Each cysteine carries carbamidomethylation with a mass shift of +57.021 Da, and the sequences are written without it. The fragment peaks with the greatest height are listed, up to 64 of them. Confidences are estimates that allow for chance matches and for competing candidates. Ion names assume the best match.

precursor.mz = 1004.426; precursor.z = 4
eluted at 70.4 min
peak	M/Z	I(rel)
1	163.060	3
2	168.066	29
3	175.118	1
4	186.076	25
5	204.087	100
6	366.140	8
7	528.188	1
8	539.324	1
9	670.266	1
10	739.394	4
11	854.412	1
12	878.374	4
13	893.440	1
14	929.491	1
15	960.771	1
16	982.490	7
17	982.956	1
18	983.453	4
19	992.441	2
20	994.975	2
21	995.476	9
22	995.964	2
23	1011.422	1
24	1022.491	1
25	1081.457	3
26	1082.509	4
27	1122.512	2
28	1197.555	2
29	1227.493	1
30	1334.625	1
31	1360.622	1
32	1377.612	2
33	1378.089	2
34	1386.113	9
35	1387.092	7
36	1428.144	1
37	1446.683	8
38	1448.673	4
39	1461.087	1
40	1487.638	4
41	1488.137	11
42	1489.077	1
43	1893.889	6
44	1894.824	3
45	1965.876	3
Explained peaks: 539.324 = y4, 739.394 = y6 +AE, 854.412 = y7 +D, 983.453 = y8 +E, 1197.555 = y10 +DV, 1334.625 = y11 +H, 982.956 = y17(2+), 878.374 = b8, 168.066 = ox HexNAc-2H2O, 186.076 = ox HexNAc-H2O, 204.087 = ox HexNAc, 366.140 = ox HexHexNAc, 528.188 = ox Hex2HexNAc, 1386.113 = Y0(2+), 1487.638 = Y1(2+), 1488.137 = Y1(2+) iso1
Candidate: NATYGHYAPGEEFHDVEDAETYKK with an N-glycan of about 1241 Da, composition not settled, taking the precursor as the M+2 isotope peak
ID confidence: very likely, 90%
Alternative assignments: none

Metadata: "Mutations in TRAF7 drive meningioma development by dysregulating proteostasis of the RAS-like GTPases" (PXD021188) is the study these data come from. The sample originates from Homo sapiens. Sample details: material: primary meningeal cells; extract: tryptic digest, total proteome. Proteolysis was carried out with trypsin. The experiment used Q Exactive HF as its mass spectrometer.